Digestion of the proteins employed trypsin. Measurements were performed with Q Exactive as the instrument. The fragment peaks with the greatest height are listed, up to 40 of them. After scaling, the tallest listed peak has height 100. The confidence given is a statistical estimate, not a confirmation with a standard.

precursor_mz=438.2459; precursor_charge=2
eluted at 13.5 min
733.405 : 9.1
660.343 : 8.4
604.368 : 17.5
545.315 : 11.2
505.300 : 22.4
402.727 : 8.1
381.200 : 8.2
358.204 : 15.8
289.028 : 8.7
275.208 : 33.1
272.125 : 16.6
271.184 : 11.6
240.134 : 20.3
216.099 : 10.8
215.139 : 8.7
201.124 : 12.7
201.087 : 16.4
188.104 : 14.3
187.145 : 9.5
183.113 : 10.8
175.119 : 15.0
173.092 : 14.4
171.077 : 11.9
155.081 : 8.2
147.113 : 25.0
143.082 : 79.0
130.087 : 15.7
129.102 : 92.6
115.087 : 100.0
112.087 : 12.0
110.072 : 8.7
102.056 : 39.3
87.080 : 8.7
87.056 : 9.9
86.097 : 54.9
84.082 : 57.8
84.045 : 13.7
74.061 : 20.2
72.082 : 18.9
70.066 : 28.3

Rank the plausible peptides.
AAEVTEKK, near certain, 99%

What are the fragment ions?
m/z 72.082: imm. V
m/z 74.061: imm. T
m/z 84.045: imm. E-H2O
m/z 84.082: imm. K-NH3
m/z 102.056: imm. E
m/z 115.087: a2
m/z 129.102: y1-H2O
m/z 130.087: y1-NH3
m/z 143.082: b2
m/z 147.113: y1
m/z 272.125: b3
m/z 275.208: y2
m/z 358.204: y6-H2O²⁺
m/z 402.727: y7²⁺
m/z 505.300: y4
m/z 604.368: y5
m/z 733.405: y6

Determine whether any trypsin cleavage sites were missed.
1 missed, following K7.

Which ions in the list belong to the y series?
y1, y2, y4, y5, y6 and y7.

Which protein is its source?
Ribonuclease E (rne, A0R152), residues 581 to 588.

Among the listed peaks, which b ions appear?
b2 and b3.